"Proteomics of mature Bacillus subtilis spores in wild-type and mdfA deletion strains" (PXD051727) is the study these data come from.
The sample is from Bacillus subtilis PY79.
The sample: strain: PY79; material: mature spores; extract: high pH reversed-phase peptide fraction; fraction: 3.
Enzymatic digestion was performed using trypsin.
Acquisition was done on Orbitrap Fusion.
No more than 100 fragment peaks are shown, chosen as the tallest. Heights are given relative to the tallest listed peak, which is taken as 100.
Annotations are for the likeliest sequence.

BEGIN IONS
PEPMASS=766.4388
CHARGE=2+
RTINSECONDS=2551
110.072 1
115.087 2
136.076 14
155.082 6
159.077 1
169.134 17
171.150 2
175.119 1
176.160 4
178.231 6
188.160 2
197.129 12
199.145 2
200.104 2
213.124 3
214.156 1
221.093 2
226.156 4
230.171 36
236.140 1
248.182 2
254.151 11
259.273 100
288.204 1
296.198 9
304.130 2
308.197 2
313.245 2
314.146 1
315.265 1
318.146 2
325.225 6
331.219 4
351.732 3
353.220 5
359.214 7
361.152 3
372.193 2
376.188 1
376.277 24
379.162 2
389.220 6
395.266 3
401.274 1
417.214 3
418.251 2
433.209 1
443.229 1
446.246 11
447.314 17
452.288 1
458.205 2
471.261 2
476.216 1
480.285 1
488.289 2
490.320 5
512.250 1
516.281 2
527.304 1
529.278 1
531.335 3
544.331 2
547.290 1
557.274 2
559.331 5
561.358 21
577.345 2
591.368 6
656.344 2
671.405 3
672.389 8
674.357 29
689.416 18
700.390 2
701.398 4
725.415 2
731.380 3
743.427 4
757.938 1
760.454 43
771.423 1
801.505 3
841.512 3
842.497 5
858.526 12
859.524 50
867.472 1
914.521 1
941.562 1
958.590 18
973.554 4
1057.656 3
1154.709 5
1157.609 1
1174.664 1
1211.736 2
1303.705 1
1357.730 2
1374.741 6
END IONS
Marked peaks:
y1 +K[TMT6plex]	376.28
y2 +N	490.32
y3 +T	591.37
y5 +PI	801.51
y6 +G	858.53
y7 +N[Deamidated]	973.55
b1 +[TMT6plex]-E	359.21
b2 +S	446.25
b3 +I	559.33
b4 +N[Deamidated]	674.36
b5 +G	731.38
b4-18	656.34
a1	331.22
a2	418.25
a3	531.34
tag ion	230.17
Top candidate: [TMT6plex]-ESIN[Deamidated]GPITNK[TMT6plex]
ID confidence: 99%
Chemical formula: C61[13C]8H116N14[15N]2O22 | Theoretical neutral mass: 1530.8659 Da | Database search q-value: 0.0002 | Protein match: Uncharacterized protein YfmG (yfmG, O34722) | Location: 475-484 | Measured neutral mass: 1530.863 Da | Residues the ladder does not order: P6-I7